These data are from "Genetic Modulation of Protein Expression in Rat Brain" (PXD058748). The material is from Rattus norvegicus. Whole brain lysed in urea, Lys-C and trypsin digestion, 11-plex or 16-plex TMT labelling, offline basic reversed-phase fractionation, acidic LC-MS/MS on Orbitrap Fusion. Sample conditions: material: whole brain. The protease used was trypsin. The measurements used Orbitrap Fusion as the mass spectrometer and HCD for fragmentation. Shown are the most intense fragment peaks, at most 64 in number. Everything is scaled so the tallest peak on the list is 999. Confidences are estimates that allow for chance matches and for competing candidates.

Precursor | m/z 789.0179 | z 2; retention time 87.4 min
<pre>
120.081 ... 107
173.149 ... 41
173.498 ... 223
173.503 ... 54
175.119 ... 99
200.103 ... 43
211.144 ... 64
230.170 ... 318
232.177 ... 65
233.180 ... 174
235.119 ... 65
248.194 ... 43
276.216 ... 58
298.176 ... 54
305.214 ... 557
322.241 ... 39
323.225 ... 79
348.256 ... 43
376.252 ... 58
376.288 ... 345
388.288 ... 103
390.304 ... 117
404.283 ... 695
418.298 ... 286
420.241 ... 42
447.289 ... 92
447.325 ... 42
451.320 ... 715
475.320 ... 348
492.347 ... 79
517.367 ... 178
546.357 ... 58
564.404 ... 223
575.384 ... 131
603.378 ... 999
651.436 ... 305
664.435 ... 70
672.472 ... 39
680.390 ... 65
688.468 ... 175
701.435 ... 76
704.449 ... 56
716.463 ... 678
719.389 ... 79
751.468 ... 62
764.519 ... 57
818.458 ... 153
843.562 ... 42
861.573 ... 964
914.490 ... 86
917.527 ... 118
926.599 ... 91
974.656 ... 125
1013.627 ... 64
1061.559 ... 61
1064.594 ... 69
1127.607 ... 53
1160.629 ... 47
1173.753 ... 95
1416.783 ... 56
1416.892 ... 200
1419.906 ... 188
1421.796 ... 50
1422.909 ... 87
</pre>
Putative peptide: [TMTpro]-VAQLPLSLK[TMTpro]
Conf.: 99%
Lower-ranked matches: -
Modified residues: a TMTpro tag on the N-terminus and a TMTpro tag on K9
Calculated monoisotopic mass: 1576.0209 Da
Mass error: +0.2 ppm
Matched intensity: 63%
Bond coverage: 8 of 8
Order not fixed by the main ion series: none
Fragment ions: 200.103 (internal-AQ), 211.144 (internal-LP), 298.176 (internal-PLS), 305.214 (intact tag), 376.288 (a(1)), 404.283 (b(1)), 447.325 (a(2)), 451.320 (y(1)), 475.320 (b(2)), 564.404 (y(2)), 575.384 (a(3)), 603.378 (b(3)), 651.436 (y(3)), 688.468 (a(4)), 716.463 (b(4)), 764.519 (y(4)), 843.562 (y(5)-H2O), 861.573 (y(5)), 926.599 (b(6)), 974.656 (y(6)), 1013.627 (b(7)), 1173.753 (y(8))